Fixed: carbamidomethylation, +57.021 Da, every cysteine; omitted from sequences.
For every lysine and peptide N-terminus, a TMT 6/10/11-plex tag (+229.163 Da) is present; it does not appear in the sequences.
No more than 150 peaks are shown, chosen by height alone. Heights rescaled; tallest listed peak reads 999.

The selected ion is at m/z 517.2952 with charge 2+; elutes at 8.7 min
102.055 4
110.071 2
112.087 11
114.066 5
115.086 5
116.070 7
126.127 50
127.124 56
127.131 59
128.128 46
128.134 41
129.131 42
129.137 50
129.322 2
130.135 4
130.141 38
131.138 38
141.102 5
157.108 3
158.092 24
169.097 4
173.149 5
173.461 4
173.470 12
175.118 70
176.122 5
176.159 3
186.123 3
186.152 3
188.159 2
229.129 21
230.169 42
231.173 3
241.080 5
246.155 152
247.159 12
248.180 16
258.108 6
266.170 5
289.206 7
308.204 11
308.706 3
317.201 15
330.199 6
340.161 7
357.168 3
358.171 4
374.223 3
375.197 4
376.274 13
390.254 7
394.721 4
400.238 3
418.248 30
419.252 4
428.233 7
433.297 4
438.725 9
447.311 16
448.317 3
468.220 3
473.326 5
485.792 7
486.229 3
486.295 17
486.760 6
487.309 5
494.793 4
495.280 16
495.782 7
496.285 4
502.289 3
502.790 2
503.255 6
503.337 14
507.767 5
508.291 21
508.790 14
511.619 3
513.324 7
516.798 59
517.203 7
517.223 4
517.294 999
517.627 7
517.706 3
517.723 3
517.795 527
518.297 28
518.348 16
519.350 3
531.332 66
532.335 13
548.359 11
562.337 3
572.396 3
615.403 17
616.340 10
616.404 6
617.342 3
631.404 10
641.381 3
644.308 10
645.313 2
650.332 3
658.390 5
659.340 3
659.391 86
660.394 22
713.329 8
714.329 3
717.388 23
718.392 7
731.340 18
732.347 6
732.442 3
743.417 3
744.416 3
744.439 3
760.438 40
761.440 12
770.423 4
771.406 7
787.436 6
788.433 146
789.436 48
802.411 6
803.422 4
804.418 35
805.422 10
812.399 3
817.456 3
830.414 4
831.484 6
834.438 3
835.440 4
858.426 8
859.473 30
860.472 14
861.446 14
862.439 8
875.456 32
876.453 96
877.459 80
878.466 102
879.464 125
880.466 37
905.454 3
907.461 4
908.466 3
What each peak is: 175.118 y1 +R, 246.155 y2 +A, 375.197 y3 +E, 503.255 y4 +Q, 616.340 y5 +L, 717.388 y6 +T, 317.201 b1 +S, 418.248 b2 +T, 531.332 b3 +L, 659.391 b4 +Q, 788.433 b5 +E, 859.473 b6 +A, 157.108 y1-H2O, 158.092 y1-NH3, 229.129 y2-NH3, 358.171 y3-NH3, 486.229 y4-NH3, 400.238 b2-H2O, 513.324 b3-H2O, 641.381 b4-H2O, 770.423 b5-H2O, 771.406 b5-NH3, 289.206 a1, 390.254 a2, 503.337 a3, 760.438 a5, 508.291 parent-H2O²⁺, 517.294 parent²⁺, 258.108 int. QE, 102.055 Imm-E, 112.087 Imm-R-NH3, 230.169 cleaved tag, 126.127 reporter ion, 127.124 reporter ion, 127.131 reporter ion, 128.128 reporter ion, 128.134 reporter ion, 129.131 reporter ion, 129.137 reporter ion, 130.135 reporter ion, 130.141 reporter ion, 131.138 reporter ion, 176.122 y1 13C, 231.173 cleaved tag 13C, 247.159 y2 13C, 419.252 b2 13C, 508.790 parent-H2O²⁺ 13C, 532.335 b3 13C, 617.342 y5 13C, 660.394 b4 13C, 718.392 y6 13C, 761.440 a5 13C, 789.436 b5 13C, 860.472 b6 13C
Peptide call: STLQEAR
Estimated probability: 99%
Formula: C40[13C]4H77N12[15N]O15; Theoretical neutral mass: 1032.5767 Da; Explained intensity: 60%; Bonds covered: 6 of 6; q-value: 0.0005; Precursor neutral mass: 1032.576 Da; Residues whose order the peaks leave open: none

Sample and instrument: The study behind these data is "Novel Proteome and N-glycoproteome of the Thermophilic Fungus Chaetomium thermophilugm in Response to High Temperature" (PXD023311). In terms of species, the sample is from Thermochaetoides thermophila. Sample details: strain: CGMCC 3.17990; material: mycelium; medium: CCM medium; time: 3 days growth; temperature: 30, 50 and 55 °C mixed in one TMT set; fraction: 12. Digestion: trypsin. Acquisition: HCD on Q Exactive Plus.